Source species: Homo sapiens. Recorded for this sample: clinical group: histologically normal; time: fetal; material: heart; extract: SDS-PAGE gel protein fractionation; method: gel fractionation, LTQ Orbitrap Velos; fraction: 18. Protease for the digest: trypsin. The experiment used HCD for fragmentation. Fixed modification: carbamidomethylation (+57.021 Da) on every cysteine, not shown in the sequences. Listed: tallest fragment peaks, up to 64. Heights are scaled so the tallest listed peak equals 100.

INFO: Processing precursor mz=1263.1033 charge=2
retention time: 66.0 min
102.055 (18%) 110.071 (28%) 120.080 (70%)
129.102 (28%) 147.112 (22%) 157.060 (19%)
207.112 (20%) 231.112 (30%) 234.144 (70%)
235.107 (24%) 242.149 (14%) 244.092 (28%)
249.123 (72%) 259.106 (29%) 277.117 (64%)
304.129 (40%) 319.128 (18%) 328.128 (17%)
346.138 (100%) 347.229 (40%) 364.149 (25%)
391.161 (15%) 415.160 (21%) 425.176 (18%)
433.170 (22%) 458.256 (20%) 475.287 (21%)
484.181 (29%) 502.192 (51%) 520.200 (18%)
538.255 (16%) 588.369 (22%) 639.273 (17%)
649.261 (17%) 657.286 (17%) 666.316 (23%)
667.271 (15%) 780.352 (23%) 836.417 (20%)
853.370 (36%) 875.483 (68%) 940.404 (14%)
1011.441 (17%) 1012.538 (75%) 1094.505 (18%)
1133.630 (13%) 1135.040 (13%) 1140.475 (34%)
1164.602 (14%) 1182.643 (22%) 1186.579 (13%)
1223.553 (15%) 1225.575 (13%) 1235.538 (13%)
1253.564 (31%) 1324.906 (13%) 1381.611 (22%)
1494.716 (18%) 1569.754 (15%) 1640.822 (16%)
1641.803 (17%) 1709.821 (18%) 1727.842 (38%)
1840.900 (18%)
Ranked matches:
#1 EFSSSFLSAEEEGLHSAELQLSK (0.99)
Modified residues: none
Chemical formula: C110H169N27O41
Calculated monoisotopic mass: 2524.1969 Da
Precursor error: -1.9 ppm
Explained intensity: 60%
Neutral mass: 2524.192 Da
Residues the ladder does not order: E1-F2, S4-F6, G13-L14, S16-E18
Identified fragments: a1 102.06; imm. H 110.07; imm. F 120.08; y1-H2O 129.10; y1 147.11; int(FS-CO) 207.11; y2 234.14; int(FS) 235.11; int(LQ) 242.15; a2 249.12; b2-H2O 259.11; b2 277.12; b3-H2O 346.14; y3 347.23; b3 364.15; int(HSAE) 425.18; b4-H2O 433.17; y4-NH3 458.26; y4 475.29; b5-H2O 520.20; y5 588.37; b6-H2O 667.27; b7-H2O 780.35; y8 875.48; y9 1012.54; y11 1182.64; y14 1569.75; y15 1640.82; y16-H2O 1709.82; y16 1727.84; y17 1840.90